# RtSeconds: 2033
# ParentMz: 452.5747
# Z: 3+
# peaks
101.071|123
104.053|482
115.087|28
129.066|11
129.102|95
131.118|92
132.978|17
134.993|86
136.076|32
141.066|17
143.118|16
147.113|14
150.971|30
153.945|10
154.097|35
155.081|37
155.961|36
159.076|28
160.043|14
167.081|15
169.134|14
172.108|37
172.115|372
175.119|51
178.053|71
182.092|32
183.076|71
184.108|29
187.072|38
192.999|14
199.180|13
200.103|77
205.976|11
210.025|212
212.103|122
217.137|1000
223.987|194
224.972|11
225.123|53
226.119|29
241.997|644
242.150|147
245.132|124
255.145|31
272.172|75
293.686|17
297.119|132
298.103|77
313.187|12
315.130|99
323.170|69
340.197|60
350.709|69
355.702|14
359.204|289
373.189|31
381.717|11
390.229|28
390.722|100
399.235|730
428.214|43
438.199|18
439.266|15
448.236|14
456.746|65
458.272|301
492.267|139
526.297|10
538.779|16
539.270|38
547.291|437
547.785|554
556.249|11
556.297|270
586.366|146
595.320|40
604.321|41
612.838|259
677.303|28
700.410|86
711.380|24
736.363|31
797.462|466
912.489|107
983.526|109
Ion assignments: 217.14 [a2] | 399.24 [y7²⁺] | 547.79 [y10-NH3²⁺] | 104.05 [immonium M] | 797.46 [y7] | 547.29 [y10-H2O²⁺] | 458.27 [y4] | 359.20 [y3] | 556.30 [y10²⁺] | 612.84 [y11²⁺] | 242.15 [int(LQ)] | 586.37 [y5] | 492.27 [y9²⁺] | 245.13 [b2] | 101.07 [immonium Q] | 212.10 [int(PN)] | 983.53 [y9] | 912.49 [y8] | 390.72 [y7-NH3²⁺] | 315.13 [int(QAD)] | 700.41 [y6] | 200.10 [int(QA)] | 272.17 [y2] | 350.71 [y6²⁺] | 456.75 [y8²⁺] | 340.20 [int(PNK)] | 175.12 [y1] | 428.21 [int(LQAD)] | 604.32 [y11-NH3²⁺] | 187.07 [int(AD)] | 172.11 [int(QA-CO)] | 255.15 [y2-NH3] | 373.19 [b3] | 184.11 [int(PN-CO)] | 390.23 [y7-H2O²⁺] | 159.08 [int(AD-CO)] | 293.69 [y5²⁺] | 439.27 [int(PNKV)] | 448.24 [y8-NH3²⁺] | 313.19 [int(LQA)] | 526.30 [int(PNKVS)]
Ranked matches:
  MLQADPNKVSPR (confidence 99%)
Modifications: none | Calculated monoisotopic mass: 1354.7027 Da | Intensity explained: 71% | From protein: RNA-splicing ligase RtcB homolog (Rtcb, Q99LF4)

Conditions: Source species: Mus musculus. Experimental condition: strain: mHippoE-2; material: hippocampal cell line lysate; extract: RNA pulldown, streptavidin-agarose, biotin elution. The digestion used trypsin. Analysis was carried out on Q Exactive HF.